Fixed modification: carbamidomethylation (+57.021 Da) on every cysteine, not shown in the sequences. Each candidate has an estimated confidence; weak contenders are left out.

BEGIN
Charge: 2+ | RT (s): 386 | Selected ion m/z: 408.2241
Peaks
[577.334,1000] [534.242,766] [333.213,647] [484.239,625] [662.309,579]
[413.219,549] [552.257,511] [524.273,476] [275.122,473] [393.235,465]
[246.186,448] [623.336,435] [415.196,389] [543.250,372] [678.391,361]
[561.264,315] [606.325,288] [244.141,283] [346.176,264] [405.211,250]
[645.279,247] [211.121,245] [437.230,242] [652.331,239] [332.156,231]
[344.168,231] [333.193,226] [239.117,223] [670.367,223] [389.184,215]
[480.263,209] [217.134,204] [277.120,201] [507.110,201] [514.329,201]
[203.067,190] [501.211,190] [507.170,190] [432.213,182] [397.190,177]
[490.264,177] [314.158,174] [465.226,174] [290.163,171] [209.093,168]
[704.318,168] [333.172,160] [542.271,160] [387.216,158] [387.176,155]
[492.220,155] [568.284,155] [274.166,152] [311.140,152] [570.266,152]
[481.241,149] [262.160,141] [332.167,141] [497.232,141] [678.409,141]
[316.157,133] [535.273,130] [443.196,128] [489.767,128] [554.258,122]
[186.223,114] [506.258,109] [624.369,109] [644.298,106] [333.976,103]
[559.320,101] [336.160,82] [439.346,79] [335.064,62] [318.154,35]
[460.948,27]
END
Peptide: HTPFSVK (probable)
Modified residues: none
Calculated monoisotopic mass: 814.4337 Da
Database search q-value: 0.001
Source protein: Zona pellucida sperm-binding protein 4-like (LOC116065541, A0A8D0A457)
Residues: 265-271
Residues the ladder does not order: V6-K7
Peak assignments: y3 at 333.213, y5 at 577.334, y6 at 678.391, b2 at 239.117, b3 at 336.160, b5 at 570.266, y5-H2O at 559.320, b3-H2O at 318.154, b4-H2O at 465.226, b5-H2O at 552.257, a2 at 211.121, a5 at 542.271

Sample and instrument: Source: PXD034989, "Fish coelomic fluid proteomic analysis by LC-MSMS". Peptides were produced with trypsin as the protease. Instrument | timsTOF Pro.